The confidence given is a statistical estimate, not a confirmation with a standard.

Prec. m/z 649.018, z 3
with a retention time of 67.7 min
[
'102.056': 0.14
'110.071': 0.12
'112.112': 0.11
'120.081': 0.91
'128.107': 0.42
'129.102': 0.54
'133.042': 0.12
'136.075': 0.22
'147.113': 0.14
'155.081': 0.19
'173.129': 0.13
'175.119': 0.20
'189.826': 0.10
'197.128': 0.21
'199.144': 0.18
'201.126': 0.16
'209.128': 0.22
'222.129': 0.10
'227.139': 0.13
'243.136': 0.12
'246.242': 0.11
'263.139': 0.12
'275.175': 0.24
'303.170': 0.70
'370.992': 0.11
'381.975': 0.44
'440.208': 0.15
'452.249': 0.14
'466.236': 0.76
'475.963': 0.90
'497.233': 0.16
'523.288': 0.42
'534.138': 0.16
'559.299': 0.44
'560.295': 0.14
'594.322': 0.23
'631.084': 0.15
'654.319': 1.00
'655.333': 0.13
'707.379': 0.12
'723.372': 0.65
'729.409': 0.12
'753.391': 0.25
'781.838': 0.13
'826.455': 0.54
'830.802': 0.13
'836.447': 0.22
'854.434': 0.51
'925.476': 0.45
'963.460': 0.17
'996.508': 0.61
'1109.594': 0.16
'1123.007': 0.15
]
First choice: [Acetyl]-LAGPAAAELLAATVSTGFSR
P(correct): 0.99
Close rivals: -
Mods: acetylation on the N-terminus | Elemental formula: C86H141N23O28 | Monoisotopic mass: 1944.0316 Da | Organism: Homo sapiens | Measured neutral mass: 1944.032 Da | Order not shown by the fragments: L1-A2, G3-A5, S15-T16, G17-S19
Fragment assignments: [(102.06, "imm. E"), (120.08, "imm. F"), (128.11, "a1"), (155.08, "internal GP"), (175.12, "y1"), (199.14, "a2"), (209.13, "b2-H2O"), (227.14, "b2"), (243.14, "internal EL"), (452.25, "b5"), (466.24, "y4"), (523.29, "b6"), (594.32, "b7"), (654.32, "y6"), (723.37, "b8"), (753.39, "y7"), (836.45, "b9"), (854.43, "y8"), (925.48, "y9"), (996.51, "y10"), (1109.59, "y11")]

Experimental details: Species sampled: Homo sapiens. Sample conditions: material: ejaculated spermatozoa. Protein cleavage by trypsin. Fragmentation | HCD.